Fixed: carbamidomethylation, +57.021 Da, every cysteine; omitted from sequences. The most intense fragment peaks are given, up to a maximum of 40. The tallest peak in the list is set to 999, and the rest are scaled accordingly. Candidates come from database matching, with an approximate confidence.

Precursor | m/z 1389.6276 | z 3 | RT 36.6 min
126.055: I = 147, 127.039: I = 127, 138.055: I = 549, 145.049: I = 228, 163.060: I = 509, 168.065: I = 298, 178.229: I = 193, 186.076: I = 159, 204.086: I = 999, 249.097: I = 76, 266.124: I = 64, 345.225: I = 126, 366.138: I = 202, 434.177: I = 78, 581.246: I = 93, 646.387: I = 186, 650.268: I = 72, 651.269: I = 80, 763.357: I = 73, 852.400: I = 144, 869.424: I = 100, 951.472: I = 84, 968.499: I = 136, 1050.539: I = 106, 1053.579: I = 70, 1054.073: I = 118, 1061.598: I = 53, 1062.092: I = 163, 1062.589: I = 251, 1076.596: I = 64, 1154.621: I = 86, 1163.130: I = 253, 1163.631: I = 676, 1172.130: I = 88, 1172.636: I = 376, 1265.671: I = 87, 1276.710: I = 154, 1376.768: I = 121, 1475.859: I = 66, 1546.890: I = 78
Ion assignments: nothing assigned
Putative IDs: no peptide assigned

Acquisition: Source organism: Homo sapiens. Sample details: material: EGFR immunoprecipitate from colorectal cancer cells (in-gel digest); extract: EGFR immunoprecipitation, ~170 kDa gel band. Enzymatic digestion was performed using trypsin. MS/MS on Orbitrap Fusion, fragmentation by HCD.